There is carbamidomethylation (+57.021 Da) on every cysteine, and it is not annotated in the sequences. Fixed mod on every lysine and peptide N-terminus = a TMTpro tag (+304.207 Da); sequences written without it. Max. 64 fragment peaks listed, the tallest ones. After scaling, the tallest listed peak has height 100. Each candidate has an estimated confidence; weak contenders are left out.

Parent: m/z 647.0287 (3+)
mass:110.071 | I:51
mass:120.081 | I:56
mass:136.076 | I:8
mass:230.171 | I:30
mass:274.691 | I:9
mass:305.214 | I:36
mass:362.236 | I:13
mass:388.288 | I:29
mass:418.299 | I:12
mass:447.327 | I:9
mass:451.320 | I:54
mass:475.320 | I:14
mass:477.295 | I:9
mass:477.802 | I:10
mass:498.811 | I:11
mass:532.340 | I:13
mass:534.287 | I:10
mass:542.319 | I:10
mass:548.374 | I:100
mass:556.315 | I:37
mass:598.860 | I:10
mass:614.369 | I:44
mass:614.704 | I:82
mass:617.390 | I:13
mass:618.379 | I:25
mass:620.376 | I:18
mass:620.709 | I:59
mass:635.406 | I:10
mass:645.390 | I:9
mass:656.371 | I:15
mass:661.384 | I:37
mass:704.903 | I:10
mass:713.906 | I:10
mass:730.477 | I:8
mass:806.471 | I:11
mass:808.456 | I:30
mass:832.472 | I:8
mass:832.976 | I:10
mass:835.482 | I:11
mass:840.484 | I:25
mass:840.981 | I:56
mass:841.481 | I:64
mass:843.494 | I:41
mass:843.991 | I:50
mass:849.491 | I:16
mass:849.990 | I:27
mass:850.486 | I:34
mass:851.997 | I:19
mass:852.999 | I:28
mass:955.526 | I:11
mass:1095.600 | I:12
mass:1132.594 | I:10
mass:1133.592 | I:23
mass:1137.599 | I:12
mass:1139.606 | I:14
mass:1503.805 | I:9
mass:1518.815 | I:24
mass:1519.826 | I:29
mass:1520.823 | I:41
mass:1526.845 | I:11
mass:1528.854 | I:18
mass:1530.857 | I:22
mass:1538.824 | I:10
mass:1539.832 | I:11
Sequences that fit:
#1 GIGEFFRLS[Phospho]PK 0.99
PTMs: phosphorylation on S9 | Error: +0.9 ppm | Share of listed intensity explained: 36% | Bond coverage: 9 of 10 | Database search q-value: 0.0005 | Protein's organism: Homo sapiens | Measured neutral mass: 1938.064 Da
Fragment matches:
451.320 y(1)
548.374 y(2)
274.691 y(2)++
362.236 b(1)
475.320 b(2)
532.340 b(3)
661.384 b(4)
808.456 b(5)
955.526 b(6)
556.315 b(7)++
617.390 y(3)-H3PO4
730.477 y(4)-H3PO4
447.327 a(2)
614.369 parent-H3PO4+++
120.081 Imm-F
305.214 whole tag
614.704 parent-H3PO4+++ 13C

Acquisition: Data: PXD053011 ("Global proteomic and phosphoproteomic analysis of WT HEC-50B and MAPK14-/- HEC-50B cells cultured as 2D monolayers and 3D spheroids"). In terms of species, the sample is from Homo sapiens. Experimental condition: strain: HEC-50B; material: cells; time: 12 days culture; extract: phosphopeptides (Fe-NTA enrichment); mixed conditions: wild type and MAPK14 knockout, 2D monolayer and 3D spheroid; fraction: 3. The proteins were cleaved with trypsin. Mass spectrometer Orbitrap Exploris 480, fragmentation HCD.